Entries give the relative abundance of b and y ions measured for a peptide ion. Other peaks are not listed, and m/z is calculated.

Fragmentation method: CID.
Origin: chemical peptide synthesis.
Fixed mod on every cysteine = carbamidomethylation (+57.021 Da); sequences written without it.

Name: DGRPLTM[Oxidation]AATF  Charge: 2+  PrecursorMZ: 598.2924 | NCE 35
#1 1080.551:1 y10
#2 1030.499:11 b10
#3 1023.529:1 y9
#4 929.451:65 b9
#5 867.428:8 y8
#6 858.414:8 b8
#7 787.377:9 b7
#8 770.375:4 y7
#9 657.291:5 y6
#10 640.341:5 b6
#11 556.244:9 y5
#12 540.779:16 y10++
#13 539.294:9 b5
#14 515.753:100 b10++
#15 512.268:3 y9++
#16 465.229:21 b9++
#17 429.711:3 b8++
#18 426.210:1 b4
#19 409.208:3 y4
#20 394.192:2 b7++
#21 338.171:2 y3
#22 329.157:9 b3
#23 270.150:1 b5++
#24 267.134:26 y2
#25 173.056:1 b2

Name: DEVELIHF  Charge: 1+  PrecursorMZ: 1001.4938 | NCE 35
#1 886.467:15 y7
#2 836.415:100 b7
#3 757.424:17 y6
#4 699.356:43 b6
#5 658.356:8 y5
#6 586.272:51 b5
#7 529.313:9 y4
#8 473.188:16 b4
#9 416.229:15 y3
#10 344.145:6 b3
#11 303.145:29 y2

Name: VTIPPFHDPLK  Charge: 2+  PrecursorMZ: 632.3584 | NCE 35
#1 1164.641:1 y10
#2 1117.604:5 b10
#3 1063.594:7 y9
#4 1004.520:4 b9
#5 950.509:43 y8
#6 907.467:13 b8
#7 853.457:5 y7
#8 792.440:2 b7
#9 756.404:1 y6
#10 655.381:1 b6
#11 582.824:4 y10++
#12 559.306:1 b10++
#13 532.300:23 y9++
#14 508.313:1 b5
#15 475.758:100 y8++
#16 472.277:2 y4
#17 454.237:1 b8++
#18 427.232:2 y7++
#19 411.260:1 b4
#20 357.250:25 y3
#21 314.207:1 b3
#22 305.171:1 y5++
#23 260.197:1 y2
#24 201.123:2 b2

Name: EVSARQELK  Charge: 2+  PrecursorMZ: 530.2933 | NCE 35
#1 930.537:5 y8
#2 913.474:81 b8
#3 831.468:57 y7
#4 800.390:100 b7
#5 744.436:13 y6
#6 673.399:11 y5
#7 671.347:10 b6
#8 543.289:8 b5
#9 517.298:11 y4
#10 465.772:88 y8++
#11 457.241:8 b8++
#12 416.238:67 y7++
#13 400.698:2 b7++
#14 389.239:4 y3
#15 387.187:2 b4
#16 372.722:5 y6++
#17 337.203:1 y5++
#18 336.177:1 b6++
#19 316.150:2 b3
#20 272.148:1 b5++
#21 260.197:52 y2
#22 259.153:1 y4++
#23 229.118:5 b2

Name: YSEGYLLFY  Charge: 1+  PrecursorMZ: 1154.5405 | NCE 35
#1 991.477:1 y8
#2 973.467:100 b8
#3 904.445:5 y7
#4 826.398:57 b7
#5 775.403:10 y6
#6 718.381:2 y5
#7 713.314:22 b6
#8 600.230:5 b5
#9 555.318:9 y4
#10 442.234:1 y3
#11 437.167:2 b4
#12 380.145:1 b3
#13 329.150:1 y2

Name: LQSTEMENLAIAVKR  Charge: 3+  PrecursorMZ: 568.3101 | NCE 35
#1 1301.641:1 b12
#2 1144.651:1 y10
#3 1117.519:1 b10
#4 1046.482:1 b9
#5 933.398:1 b8
#6 884.568:1 y8
#7 819.355:1 b7
#8 795.419:4 y14++
#9 770.525:1 y7
#10 764.906:1 b14++
#11 731.390:100 y13++
#12 690.313:1 b6
#13 687.874:7 y12++
#14 657.441:1 y6
#15 637.350:4 y11++
#16 586.404:1 y5
#17 572.829:1 y10++
#18 559.272:10 b5
#19 507.309:1 y9++
#20 473.319:2 y4
#21 442.787:1 y8++
#22 402.282:1 y3
#23 329.224:2 y6++
#24 329.182:2 b3
#25 303.214:1 y2
#26 242.150:10 b2
#27 237.163:1 y4++
#28 175.119:1 y1